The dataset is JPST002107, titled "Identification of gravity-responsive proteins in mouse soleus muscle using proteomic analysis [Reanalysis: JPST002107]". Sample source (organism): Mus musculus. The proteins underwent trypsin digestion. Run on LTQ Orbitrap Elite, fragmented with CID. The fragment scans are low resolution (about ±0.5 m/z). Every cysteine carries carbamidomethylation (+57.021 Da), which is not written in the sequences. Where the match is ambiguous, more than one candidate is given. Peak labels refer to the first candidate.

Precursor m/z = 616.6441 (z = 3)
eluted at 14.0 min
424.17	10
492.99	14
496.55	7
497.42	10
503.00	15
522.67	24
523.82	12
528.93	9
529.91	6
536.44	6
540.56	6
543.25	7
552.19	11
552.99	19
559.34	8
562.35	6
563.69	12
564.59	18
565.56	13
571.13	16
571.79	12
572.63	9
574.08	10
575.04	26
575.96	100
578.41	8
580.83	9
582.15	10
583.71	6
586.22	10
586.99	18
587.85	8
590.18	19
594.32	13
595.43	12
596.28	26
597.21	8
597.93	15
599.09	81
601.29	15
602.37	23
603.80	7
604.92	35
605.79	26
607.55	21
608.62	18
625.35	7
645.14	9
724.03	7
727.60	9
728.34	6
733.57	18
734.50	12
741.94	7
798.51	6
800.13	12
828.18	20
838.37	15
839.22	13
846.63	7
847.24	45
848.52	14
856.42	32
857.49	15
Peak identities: 728.34 [b6], 582.15 [b5-NH3 or y6-NH3], 599.09 [y6 or b5]
What it could be: {"LNEAK(+43.01)EEFTSGGPLGQK": "20%", "(+43.01)-LNEAKEEFTSGGPLGQK": "20%", "something unlisted": "60%"}